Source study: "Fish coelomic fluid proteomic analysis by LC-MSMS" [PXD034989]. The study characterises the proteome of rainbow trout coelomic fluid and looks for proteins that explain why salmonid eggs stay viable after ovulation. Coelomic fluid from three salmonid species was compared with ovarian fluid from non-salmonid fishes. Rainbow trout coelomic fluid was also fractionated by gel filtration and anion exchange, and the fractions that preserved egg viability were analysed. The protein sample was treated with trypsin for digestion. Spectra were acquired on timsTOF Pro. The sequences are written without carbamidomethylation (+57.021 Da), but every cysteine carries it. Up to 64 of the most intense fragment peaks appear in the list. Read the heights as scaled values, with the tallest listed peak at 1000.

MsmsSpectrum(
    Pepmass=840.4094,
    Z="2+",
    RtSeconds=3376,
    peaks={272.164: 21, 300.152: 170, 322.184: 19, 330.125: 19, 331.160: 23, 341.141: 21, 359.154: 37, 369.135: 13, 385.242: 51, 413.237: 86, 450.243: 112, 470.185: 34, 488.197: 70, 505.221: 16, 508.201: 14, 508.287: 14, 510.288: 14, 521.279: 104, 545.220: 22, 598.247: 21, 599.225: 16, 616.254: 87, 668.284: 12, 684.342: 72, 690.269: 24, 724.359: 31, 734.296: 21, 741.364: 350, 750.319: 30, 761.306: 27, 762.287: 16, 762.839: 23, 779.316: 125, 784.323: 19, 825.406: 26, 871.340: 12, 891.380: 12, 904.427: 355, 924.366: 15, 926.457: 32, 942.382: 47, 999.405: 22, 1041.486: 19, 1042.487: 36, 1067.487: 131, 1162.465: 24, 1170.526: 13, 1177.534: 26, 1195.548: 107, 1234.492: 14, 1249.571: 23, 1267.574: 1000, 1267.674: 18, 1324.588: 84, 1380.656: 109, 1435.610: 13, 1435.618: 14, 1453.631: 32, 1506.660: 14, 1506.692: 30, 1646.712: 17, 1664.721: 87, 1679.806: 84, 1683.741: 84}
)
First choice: VAEIPEDTTSEFSVR
Confidence: almost certain, 99%
Close rivals: nothing close
Chemical formula: C72H114N18O28
Calculated monoisotopic mass: 1678.8050 Da
Precursor mass error: -0.4 ppm
Bonds covered: 8 of 14
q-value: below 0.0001
Source protein: Serpin peptidase inhibitor, clade I (neuroserpin), member 1 (serpini1, A0A8D0A2S8)
Position in protein: 24-38
Measured neutral mass: 1678.804 Da
Residues the ladder does not order: V1-E3, S10-E11, F12-R15
Annotation: 508.287 y4; 724.359 y6; 825.406 y7; 926.457 y8; 1041.486 y9; 1170.526 y10; 1267.574 y11; 1380.656 y12; 300.152 b3; 413.237 b4; 510.288 b5; 1249.571 y11-H2O; 272.164 a3; 385.242 a4; 1679.806 prec